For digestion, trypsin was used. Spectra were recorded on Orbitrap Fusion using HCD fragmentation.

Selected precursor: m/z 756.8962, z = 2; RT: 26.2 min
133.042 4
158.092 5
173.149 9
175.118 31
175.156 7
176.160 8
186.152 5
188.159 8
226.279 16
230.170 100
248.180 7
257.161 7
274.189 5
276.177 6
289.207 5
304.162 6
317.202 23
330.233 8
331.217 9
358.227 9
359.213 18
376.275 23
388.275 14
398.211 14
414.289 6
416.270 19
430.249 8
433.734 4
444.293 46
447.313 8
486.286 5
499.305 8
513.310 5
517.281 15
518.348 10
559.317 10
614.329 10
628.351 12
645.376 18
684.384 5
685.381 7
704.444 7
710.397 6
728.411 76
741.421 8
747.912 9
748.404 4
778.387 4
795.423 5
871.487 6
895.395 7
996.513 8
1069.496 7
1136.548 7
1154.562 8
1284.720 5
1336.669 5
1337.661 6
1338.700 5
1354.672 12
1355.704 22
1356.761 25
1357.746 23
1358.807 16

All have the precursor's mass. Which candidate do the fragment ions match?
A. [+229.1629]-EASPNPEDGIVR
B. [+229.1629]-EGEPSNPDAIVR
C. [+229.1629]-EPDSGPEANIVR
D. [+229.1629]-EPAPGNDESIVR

The answer is [+229.1629]-EASPNPEDGIVR, option A.

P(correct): 0.99
Peak identities:
158.092  y(1)-NH3
175.118  y(1)
230.170  intact tag
257.161  y(2)-NH3
274.189  y(2)
331.217  a(1)
359.213  b(1)
430.249  b(2)
444.293  y(4)
517.281  b(3)
559.317  y(5)
614.329  b(4)
996.513  y(9)
1069.496  b(8)
1136.548  y(11)-H2O
1154.562  y(11)